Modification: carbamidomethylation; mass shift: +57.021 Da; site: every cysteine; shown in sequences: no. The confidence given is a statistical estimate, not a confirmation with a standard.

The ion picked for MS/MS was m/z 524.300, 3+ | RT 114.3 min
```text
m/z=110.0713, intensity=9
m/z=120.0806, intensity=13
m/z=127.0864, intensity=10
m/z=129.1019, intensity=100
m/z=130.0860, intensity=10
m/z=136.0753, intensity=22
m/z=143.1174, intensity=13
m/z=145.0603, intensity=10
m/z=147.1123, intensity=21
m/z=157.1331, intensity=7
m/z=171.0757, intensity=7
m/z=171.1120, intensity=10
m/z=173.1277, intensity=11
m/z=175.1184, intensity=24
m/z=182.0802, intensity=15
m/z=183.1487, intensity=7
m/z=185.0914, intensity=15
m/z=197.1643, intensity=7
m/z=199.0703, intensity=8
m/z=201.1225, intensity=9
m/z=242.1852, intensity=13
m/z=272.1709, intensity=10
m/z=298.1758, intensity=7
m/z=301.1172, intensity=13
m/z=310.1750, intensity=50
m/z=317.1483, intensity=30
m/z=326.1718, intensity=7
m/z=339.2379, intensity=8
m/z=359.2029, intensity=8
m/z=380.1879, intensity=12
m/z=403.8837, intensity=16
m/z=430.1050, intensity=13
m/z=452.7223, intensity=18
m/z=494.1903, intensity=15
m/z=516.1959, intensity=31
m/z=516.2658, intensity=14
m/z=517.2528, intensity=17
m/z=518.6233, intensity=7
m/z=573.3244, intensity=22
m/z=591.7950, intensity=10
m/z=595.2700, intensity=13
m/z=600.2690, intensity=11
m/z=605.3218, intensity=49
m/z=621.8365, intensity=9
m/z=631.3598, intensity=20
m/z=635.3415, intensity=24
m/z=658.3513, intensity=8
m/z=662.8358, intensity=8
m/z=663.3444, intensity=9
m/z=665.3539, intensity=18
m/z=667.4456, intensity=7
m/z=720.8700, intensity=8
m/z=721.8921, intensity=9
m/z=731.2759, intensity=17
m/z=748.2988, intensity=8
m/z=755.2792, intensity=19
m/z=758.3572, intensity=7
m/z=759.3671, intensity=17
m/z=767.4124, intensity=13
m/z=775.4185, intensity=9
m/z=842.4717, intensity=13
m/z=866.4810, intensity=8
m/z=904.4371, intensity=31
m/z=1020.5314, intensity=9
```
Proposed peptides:
- KLSPIKPGDPIDYK [firm]
Modifications: none
Theoretical neutral mass: 1569.8766 Da
Share of listed intensity explained: 40%
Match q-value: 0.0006
Measured neutral mass: 1569.878 Da
Stretches of unproven order: P4-K6, P7-D9, P10-D12
Peak annotations: y1 147.11; y2 310.18; y5 635.34; y8 904.44; y8²⁺ 452.72; y11²⁺ 621.84; y12²⁺ 665.35; y13²⁺ 721.89; b2 242.19; b6 667.45; b12²⁺ 631.36; y1-H2O 129.10; y1-NH3 130.09; precursor-NH3³⁺ 518.62; int(LSP) 298.18; int(DPI) 326.17; int(PIK) 339.24; int(PGDPID) 595.27; immonium Y 136.08

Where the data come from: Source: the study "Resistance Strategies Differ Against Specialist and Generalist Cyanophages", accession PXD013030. Conditions of this sample: organism: Synechococcus; treatment: cyanophage infection. enzyme=trypsin. Fragmentation was carried out by HCD, with Q Exactive as the instrument.